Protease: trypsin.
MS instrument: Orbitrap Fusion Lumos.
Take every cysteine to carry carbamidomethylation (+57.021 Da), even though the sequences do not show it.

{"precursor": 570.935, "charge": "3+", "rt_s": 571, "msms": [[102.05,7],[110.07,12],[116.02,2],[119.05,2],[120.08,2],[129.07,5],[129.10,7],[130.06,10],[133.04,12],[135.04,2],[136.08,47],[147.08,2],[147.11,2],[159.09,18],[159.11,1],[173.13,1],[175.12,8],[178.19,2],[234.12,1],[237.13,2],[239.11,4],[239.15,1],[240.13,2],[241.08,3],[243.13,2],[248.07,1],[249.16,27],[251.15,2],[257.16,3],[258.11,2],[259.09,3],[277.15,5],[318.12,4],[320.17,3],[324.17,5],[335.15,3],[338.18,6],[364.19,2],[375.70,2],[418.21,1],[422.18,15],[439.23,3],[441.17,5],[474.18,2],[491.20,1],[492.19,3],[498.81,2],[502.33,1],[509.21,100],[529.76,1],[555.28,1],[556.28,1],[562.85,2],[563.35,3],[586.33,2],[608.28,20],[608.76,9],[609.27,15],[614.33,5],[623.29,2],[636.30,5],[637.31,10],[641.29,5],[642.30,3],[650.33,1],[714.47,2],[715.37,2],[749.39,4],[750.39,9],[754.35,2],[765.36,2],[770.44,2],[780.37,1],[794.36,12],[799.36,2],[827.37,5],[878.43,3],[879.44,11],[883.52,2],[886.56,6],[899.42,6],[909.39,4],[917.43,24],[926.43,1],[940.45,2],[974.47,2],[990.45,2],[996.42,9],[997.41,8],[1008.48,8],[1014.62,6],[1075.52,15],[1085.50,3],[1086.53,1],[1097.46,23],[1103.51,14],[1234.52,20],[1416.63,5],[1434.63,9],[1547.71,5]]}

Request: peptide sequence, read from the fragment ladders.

From precursor m/z 570.935 and charge 3+, the neutral mass comes to 1709.783 Da.

y series, read from the C-terminus, beginning at water plus a proton (19.018):
y1 175.12: +156.10 = R
y2 335.15: +160.03 = C(+57.02)
y3 422.18: +87.03 = S
y4 509.21: +87.03 = S
y5 608.28: +99.07 = V
y6 794.36: +186.08 = W
y7 909.39: +115.03 = D
y8 996.42: +87.03 = S
y9 1097.46: +101.04 = T
y10 1234.52: +137.06 = H
y12 1434.63: +200.11 = tentatively L/I + S, or T + V, order unknown
y13 1547.71: +113.08 = L/I
The whole peptide (MH+) lies 163.08 above the last y ion, matching Y

Beginning at a proton (1.007), read the b ions from the N-terminus:
b2 277.15: +276.14 = tentatively L/I + Y, order unknown
b3 364.19: +87.04 = S
b5 614.33: +250.14 = tentatively H + L/I, order unknown
b6 715.37: +101.04 = T
b8 917.43: +202.06 = tentatively A + M, or D + S, order unknown
b9 1103.51: +186.08 = W

b 364.19 plus y 1234.52 differs from the neutral mass plus two protons by 113.09 = L/I

Peptide: YLSLHTSDWVSSCR | calculated mass: 1709.783 Da. The steps do not tell L from I, so the letters chosen there are not shown by the ladders.

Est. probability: 0.99
Fragment ions:
y1	175.12
y2	335.15
y3	422.18
y4	509.21
y5	608.28
y6	794.36
y7	909.39
y8	996.42
y9	1097.46
y10	1234.52
y12	1434.63
y13	1547.71
b2	277.15
b3	364.19
b5	614.33
b6	715.37
b8	917.43
b9	1103.51
y2-NH3	318.12
y4-H2O	491.20
y4-NH3	492.19
y10-H2O²⁺	608.76
y12-H2O	1416.63
y13-H2O²⁺	765.36
b8-H2O	899.42
b9-H2O	1085.50
b11-H2O²⁺	636.30
a2	249.16
a5	586.33
a9	1075.52
internal HT	239.11
internal SC	248.07
internal LH	251.15
internal SLH-H2O	320.17
internal SLH	338.18
internal SLHT	439.23
internal HTSD	441.17
H immonium	110.07
C(cam) immonium	133.04
Y immonium	136.08
W immonium	159.09